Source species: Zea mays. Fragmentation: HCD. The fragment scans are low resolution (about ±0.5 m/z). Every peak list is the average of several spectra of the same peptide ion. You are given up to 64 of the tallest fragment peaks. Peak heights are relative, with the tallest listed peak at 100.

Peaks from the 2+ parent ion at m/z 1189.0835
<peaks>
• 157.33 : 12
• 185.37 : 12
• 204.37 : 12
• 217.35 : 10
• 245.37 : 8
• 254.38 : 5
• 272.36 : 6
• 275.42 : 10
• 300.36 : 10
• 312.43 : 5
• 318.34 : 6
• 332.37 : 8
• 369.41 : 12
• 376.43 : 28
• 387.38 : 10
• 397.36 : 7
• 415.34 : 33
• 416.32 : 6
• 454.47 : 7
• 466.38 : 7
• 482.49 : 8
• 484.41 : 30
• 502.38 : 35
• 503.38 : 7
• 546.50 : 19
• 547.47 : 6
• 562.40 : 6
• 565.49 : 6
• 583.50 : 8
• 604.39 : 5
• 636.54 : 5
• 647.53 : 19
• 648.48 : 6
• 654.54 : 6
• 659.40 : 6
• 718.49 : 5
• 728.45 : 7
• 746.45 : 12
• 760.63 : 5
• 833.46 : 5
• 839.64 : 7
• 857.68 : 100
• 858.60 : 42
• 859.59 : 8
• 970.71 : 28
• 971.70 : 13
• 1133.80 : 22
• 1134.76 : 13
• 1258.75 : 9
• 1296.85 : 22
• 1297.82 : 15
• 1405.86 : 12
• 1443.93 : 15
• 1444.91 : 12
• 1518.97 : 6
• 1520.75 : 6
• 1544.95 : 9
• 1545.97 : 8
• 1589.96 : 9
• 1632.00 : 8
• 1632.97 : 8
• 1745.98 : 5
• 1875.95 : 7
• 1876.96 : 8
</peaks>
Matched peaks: {"y2 +GK": 204.37, "y3 +A": 275.42, "y4 +T": 376.43, "y6 +GI": 546.50, "y7 +T": 647.53, "y8 +L": 760.63, "y9 +P": 857.68, "y10 +L": 970.71, "y11 +Y": 1133.80, "y12 +Y": 1296.85, "y13 +F": 1443.93, "y14 +T": 1544.95, "y15 +S": 1632.00, "b2 +SP": 185.37, "b3 +S": 272.36, "b4 +D": 387.38, "b5 +D": 502.38, "b7 +PF": 746.45, "b8 +S": 833.46, "b13": 1520.75, "y9-H2O": 839.64, "b3-H2O": 254.38, "b4-H2O": 369.41, "b5-H2O": 484.41, "b7-H2O": 728.45, "a2": 157.33, "a7": 718.49, "b5 M+1": 503.38, "y6 M+1": 547.47, "y7 M+1": 648.48, "y9 M+1": 858.60, "y10 M+1": 971.70, "y11 M+1": 1134.76, "y12 M+1": 1297.82, "y13 M+1": 1444.91, "y14 M+1": 1545.97, "y15 M+1": 1632.97}
Call: SPSDDPFSTFYYLPLTGITAGK (secure)
Modifications: none
Elemental formula: C111H161N23O35
Bonds covered: 17 of 21
Residues whose order the peaks leave open: S1-P2, P6-F7, G17-I18, G21-K22